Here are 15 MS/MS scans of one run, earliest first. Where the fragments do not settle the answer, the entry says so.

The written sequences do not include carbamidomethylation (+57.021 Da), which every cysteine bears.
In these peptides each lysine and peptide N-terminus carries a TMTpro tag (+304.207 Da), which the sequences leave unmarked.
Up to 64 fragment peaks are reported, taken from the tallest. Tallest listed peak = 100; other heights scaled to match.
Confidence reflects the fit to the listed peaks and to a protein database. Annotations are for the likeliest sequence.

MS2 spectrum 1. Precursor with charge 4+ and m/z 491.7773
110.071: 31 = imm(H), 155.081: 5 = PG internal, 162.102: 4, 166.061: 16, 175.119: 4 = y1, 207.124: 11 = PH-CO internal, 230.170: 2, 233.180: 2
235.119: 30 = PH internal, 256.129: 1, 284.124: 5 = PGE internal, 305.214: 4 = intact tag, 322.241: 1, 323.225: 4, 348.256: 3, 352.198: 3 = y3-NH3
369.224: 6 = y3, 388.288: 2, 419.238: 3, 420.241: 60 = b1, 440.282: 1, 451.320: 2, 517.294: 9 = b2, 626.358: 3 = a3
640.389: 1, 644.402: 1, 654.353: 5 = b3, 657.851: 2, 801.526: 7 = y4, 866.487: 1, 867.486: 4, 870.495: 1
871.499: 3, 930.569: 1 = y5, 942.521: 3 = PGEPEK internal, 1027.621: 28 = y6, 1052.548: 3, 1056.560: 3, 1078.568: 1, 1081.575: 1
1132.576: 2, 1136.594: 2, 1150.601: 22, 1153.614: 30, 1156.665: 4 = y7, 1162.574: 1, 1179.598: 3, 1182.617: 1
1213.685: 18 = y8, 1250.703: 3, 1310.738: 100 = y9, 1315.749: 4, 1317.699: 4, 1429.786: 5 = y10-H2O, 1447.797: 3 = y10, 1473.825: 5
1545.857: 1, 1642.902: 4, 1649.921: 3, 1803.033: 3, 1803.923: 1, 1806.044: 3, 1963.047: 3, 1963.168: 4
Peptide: DPHPGEPEKPPR
Certainty: 0.99

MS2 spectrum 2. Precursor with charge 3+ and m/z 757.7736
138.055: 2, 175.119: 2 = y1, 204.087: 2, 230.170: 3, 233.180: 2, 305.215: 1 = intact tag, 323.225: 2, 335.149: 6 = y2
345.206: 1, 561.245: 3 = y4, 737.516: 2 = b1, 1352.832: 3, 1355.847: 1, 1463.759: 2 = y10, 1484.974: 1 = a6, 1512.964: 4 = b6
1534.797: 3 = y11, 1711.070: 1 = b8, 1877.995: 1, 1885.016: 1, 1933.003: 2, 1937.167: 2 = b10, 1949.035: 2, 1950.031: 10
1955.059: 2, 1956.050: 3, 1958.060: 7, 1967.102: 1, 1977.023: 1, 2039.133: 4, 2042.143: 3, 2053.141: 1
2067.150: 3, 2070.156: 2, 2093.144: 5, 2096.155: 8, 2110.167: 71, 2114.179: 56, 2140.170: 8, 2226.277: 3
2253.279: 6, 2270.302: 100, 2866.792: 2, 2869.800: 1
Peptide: KAGSQKPTPECR
Certainty: 0.90

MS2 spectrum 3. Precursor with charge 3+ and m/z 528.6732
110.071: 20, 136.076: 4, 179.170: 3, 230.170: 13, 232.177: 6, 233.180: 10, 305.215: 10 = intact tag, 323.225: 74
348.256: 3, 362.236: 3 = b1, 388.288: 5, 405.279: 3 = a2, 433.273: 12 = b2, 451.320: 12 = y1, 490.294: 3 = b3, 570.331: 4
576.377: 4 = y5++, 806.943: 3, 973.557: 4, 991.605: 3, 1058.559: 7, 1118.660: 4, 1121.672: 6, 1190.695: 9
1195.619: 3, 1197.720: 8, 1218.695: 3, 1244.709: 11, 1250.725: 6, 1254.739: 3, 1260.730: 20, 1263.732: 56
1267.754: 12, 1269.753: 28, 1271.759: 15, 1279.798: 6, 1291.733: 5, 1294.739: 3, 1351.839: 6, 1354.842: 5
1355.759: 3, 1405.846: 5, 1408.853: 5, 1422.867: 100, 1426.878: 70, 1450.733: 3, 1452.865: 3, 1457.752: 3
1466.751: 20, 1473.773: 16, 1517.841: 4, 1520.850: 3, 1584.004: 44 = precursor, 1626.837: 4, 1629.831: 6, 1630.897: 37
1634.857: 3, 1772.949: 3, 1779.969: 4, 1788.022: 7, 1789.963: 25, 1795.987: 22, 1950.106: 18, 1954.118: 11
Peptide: GAGPNKK
Certainty: 0.90

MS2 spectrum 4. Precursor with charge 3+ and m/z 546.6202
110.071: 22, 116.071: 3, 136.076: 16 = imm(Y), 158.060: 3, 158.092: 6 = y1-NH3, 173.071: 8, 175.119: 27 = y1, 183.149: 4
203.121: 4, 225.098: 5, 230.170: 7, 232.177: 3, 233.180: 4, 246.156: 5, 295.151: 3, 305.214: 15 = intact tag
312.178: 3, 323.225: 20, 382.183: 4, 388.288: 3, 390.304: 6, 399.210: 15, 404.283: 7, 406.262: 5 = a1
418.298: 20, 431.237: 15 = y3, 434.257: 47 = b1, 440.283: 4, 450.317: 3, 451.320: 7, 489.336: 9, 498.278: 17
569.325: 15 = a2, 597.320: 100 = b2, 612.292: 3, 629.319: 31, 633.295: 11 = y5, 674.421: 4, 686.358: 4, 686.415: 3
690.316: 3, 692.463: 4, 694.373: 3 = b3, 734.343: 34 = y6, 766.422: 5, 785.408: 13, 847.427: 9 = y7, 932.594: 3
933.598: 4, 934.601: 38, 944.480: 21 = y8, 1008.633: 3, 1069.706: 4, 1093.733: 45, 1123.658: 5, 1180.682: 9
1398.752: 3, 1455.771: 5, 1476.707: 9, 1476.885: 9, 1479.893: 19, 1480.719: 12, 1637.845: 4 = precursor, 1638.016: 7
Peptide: EYPPITSDQQR
Certainty: 0.99

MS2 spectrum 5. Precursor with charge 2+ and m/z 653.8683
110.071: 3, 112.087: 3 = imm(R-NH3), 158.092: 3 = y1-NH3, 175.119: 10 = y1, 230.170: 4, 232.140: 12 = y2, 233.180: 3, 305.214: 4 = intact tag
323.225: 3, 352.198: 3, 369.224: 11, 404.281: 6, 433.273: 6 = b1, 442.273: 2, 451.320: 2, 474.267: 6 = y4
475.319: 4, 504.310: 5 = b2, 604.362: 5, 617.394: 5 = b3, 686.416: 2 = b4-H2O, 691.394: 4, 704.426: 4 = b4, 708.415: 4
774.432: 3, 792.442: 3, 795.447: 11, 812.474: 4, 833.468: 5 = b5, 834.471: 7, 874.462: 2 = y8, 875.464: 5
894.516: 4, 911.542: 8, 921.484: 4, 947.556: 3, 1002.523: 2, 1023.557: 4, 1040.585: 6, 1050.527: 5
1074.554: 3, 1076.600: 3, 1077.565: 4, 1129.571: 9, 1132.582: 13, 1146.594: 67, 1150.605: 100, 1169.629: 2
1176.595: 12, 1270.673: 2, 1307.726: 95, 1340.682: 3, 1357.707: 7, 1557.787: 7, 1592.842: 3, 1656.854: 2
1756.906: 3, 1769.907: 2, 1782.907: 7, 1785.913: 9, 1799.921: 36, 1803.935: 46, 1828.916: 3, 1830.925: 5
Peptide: QALSEIEGR
Certainty: 0.90
Probable second peptide in the scan: VAESTEEVSSLRPPR, charge 3, m/z 654.36; its peaks: y3 369.224, b2 475.319, b3 604.362, b4 691.394, b5 792.442, y7 812.474, y8 911.542, b6 921.484, y9 1040.585, b7 1050.527, y10 1169.629, y11 1270.673, y12 1357.707, y14 1557.787, b12 1592.842

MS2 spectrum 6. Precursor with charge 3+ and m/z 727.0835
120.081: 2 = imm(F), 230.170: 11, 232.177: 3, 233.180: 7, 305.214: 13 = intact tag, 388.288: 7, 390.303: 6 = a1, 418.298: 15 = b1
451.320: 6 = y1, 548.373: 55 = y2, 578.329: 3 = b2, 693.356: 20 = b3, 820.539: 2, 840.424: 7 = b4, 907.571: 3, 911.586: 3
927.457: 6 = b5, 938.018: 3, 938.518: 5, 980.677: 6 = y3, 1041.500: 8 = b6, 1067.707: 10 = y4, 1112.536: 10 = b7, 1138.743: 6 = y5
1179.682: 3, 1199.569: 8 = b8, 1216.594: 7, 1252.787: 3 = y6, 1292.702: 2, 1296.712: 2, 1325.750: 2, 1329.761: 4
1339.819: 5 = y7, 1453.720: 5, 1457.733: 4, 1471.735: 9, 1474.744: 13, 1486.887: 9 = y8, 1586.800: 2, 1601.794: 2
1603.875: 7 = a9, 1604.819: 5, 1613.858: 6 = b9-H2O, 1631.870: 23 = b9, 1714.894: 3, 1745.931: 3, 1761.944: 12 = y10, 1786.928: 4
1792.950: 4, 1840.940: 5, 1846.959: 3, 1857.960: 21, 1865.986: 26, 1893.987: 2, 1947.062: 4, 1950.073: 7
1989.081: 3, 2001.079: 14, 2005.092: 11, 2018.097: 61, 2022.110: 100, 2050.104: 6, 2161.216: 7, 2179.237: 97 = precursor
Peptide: ICDFSNASKPK
Certainty: 0.99

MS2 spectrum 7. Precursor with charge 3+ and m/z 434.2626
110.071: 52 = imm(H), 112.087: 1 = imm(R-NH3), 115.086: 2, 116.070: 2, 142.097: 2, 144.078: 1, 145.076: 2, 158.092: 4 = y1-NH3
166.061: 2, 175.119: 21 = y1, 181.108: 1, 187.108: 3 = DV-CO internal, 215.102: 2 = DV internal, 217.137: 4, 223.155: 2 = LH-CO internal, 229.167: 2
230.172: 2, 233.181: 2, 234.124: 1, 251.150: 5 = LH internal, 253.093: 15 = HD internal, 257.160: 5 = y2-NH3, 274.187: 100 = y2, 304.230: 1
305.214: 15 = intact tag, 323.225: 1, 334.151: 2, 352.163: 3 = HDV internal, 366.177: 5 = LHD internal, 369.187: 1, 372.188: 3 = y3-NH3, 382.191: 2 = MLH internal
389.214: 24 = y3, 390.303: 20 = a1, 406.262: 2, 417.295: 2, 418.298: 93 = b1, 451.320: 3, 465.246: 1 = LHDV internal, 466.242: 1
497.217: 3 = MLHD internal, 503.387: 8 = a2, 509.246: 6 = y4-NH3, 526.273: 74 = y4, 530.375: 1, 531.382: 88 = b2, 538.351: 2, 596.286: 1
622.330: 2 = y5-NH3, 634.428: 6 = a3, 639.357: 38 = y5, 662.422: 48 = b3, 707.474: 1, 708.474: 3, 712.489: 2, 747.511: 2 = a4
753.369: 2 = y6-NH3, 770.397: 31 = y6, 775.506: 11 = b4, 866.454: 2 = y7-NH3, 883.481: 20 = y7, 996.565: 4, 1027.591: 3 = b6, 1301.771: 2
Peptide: LIMLHDVR
Certainty: 0.99

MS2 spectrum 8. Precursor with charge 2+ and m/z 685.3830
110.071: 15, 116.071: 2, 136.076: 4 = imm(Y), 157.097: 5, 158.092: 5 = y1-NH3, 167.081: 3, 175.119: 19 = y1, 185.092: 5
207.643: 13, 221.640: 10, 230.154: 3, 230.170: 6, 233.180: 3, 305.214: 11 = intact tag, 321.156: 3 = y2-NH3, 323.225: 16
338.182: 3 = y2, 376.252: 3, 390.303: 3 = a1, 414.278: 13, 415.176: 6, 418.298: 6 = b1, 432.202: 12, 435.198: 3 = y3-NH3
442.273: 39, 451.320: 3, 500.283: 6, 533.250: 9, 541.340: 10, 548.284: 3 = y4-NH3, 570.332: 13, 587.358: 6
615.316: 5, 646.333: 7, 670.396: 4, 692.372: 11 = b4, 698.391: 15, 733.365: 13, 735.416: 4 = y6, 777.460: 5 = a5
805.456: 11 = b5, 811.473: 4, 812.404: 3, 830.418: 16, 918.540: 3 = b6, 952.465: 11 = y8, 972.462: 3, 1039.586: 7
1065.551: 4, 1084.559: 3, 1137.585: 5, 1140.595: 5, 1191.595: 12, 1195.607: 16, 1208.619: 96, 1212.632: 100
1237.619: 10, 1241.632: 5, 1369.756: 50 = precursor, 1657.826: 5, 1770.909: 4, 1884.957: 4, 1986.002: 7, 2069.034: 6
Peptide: LGCGILNYR
Certainty: 0.90

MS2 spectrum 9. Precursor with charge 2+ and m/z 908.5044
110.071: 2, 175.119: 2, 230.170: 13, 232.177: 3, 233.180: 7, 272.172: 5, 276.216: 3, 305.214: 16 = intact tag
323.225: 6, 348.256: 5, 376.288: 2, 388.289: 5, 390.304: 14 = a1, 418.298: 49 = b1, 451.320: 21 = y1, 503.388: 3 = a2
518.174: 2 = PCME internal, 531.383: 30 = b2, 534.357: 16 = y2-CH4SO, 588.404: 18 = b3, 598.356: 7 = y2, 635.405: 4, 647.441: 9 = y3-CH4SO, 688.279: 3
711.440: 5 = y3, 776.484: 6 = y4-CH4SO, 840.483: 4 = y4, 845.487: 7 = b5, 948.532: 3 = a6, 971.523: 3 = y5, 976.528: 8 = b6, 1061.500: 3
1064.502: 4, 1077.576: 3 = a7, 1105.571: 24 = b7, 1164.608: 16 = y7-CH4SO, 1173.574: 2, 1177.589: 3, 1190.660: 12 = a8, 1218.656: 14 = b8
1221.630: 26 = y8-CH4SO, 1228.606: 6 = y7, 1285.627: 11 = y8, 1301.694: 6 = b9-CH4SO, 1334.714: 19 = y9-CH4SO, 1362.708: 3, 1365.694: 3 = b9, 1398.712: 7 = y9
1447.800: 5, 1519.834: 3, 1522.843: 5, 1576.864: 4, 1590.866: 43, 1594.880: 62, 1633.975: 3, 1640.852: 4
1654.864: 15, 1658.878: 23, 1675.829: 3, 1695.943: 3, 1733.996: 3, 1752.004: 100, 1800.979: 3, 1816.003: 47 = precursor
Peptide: LLGPCMEIM[+15.9949]K
Certainty: 0.99

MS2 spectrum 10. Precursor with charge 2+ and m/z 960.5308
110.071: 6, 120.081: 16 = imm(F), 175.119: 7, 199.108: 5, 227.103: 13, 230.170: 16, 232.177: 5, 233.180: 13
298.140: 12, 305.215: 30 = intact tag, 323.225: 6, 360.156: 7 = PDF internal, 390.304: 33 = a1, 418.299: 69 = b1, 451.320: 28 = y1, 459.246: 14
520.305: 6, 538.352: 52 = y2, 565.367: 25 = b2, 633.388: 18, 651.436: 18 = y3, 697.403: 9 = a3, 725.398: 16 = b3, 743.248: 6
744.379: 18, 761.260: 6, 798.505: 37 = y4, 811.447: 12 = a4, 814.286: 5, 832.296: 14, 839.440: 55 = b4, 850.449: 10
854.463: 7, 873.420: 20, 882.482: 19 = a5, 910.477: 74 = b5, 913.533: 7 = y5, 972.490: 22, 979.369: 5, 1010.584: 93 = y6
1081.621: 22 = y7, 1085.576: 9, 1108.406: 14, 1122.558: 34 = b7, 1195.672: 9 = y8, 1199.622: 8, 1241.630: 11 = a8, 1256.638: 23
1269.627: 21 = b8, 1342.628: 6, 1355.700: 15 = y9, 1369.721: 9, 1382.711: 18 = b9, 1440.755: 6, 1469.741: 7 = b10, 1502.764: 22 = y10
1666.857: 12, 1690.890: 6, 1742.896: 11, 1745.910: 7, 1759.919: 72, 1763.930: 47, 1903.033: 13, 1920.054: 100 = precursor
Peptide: IFCNAPDFISK
Certainty: 0.99

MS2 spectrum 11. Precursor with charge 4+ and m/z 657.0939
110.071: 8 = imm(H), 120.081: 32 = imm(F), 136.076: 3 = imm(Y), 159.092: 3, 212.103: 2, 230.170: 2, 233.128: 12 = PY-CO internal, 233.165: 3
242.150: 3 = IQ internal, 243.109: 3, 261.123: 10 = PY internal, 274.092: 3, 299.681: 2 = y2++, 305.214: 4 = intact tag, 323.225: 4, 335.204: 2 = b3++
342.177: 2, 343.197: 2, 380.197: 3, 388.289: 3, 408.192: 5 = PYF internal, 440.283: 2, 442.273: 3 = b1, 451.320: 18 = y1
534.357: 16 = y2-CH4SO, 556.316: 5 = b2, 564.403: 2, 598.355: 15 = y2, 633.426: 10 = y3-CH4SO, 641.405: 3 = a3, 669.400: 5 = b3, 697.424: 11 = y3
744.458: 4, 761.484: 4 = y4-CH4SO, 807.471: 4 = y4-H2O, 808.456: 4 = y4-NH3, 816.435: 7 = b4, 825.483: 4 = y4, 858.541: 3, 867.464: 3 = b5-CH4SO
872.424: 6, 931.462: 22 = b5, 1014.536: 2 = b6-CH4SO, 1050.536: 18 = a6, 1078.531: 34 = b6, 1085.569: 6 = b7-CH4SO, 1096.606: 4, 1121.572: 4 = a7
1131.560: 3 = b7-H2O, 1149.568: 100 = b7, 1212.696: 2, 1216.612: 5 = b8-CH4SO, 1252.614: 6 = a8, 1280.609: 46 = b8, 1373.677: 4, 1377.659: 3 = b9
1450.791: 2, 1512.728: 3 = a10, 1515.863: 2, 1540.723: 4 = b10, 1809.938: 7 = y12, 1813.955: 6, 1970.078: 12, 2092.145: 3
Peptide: HNIM[+15.9949]DFAMPYFIQVM[+15.9949]K
Certainty: 0.99

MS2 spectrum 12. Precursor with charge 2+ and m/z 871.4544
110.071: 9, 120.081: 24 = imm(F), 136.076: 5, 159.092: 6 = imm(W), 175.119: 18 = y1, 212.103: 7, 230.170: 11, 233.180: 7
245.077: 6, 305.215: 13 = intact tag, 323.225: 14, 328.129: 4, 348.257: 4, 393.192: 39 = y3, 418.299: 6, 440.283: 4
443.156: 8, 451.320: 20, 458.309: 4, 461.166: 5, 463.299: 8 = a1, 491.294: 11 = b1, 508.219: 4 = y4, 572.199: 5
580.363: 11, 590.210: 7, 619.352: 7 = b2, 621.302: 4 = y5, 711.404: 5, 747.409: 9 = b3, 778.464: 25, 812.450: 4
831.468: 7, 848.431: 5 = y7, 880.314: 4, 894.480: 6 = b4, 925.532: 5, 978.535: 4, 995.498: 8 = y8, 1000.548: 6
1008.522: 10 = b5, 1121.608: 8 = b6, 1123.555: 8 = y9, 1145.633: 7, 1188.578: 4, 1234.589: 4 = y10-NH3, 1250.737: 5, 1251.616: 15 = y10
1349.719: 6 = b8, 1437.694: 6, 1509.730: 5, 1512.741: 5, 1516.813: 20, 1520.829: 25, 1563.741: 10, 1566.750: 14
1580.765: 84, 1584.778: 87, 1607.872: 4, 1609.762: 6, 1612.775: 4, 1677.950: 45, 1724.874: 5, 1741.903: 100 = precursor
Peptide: WQQFNILDSMR
Certainty: 0.99

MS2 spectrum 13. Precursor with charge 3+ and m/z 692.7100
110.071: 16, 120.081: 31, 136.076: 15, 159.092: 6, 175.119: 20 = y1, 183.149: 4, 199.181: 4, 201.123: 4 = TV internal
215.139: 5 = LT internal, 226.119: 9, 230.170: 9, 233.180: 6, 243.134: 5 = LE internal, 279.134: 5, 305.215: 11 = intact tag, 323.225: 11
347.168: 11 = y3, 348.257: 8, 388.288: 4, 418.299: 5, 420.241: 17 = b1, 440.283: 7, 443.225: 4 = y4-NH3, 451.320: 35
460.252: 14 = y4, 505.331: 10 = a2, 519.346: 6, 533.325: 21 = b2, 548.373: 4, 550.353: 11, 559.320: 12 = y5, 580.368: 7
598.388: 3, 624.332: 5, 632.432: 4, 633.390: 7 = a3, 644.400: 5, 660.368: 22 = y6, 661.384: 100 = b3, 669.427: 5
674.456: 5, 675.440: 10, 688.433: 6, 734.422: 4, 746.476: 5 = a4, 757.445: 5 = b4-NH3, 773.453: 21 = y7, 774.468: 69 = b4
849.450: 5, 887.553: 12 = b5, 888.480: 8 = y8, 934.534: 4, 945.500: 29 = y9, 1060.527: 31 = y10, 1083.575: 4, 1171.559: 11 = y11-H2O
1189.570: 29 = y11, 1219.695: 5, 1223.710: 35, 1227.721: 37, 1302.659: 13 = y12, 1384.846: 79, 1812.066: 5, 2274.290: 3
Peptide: DLQLLEDGDLTVIGDR
Certainty: 0.99

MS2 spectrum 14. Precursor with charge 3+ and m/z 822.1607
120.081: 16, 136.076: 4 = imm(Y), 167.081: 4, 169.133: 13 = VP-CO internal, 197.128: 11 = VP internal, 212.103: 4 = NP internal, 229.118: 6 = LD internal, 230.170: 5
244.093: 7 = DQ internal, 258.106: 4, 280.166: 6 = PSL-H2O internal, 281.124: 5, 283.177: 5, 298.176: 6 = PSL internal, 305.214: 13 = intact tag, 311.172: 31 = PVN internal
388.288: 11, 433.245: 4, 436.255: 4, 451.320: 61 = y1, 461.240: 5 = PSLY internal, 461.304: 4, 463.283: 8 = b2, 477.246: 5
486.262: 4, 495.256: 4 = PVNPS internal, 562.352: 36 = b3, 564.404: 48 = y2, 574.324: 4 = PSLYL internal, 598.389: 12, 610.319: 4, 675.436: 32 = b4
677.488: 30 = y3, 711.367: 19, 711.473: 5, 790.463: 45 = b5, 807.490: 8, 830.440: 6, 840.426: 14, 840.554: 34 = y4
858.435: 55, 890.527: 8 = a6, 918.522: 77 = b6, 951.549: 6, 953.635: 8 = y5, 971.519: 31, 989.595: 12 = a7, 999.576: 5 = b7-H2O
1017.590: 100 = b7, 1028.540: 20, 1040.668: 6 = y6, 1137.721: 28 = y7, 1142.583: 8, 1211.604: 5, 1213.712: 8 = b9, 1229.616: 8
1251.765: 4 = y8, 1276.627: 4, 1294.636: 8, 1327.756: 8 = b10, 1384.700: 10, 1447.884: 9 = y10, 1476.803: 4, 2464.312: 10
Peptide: GTVLDQVPVNPSLYLIK
Certainty: 0.99

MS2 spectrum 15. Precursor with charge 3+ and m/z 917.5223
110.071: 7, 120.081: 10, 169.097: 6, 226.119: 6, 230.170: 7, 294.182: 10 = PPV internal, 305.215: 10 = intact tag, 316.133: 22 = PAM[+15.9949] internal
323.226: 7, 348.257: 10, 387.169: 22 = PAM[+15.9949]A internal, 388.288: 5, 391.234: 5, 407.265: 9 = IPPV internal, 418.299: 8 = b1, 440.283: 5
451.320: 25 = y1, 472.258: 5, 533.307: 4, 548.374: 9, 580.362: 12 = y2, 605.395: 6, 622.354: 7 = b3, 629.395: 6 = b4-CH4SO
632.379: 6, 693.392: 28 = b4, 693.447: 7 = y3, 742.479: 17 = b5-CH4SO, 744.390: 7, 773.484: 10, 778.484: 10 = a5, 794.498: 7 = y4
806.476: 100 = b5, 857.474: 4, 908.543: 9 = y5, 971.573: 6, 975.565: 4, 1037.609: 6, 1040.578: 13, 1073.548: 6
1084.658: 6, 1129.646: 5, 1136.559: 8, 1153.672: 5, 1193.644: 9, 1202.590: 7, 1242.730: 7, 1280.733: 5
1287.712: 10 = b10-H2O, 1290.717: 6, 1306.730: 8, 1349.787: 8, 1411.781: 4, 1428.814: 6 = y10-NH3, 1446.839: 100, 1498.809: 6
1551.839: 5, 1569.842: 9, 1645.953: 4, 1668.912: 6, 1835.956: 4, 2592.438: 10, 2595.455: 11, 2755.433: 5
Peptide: IGM[+15.9949]AIPAM[+15.9949]AIPPVIMNTLEK
Certainty: 0.55
Alternatives: IGM[+15.9949]AIPAMAIPPVIM[+15.9949]NTLEK 0.35

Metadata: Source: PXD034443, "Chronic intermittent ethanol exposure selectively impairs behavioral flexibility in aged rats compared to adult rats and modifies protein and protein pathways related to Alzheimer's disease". The sample material stems from Rattus norvegicus. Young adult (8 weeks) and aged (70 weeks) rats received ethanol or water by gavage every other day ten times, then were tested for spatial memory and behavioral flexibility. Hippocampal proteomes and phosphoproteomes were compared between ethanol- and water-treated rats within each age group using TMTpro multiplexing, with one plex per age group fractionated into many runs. The sample: material: hippocampus; time: aged (70 weeks old at start); tmt mix: ethanol gavage and water gavage rats; fraction: 15. The proteins were cleaved with trypsin. Data acquired on Q Exactive HF.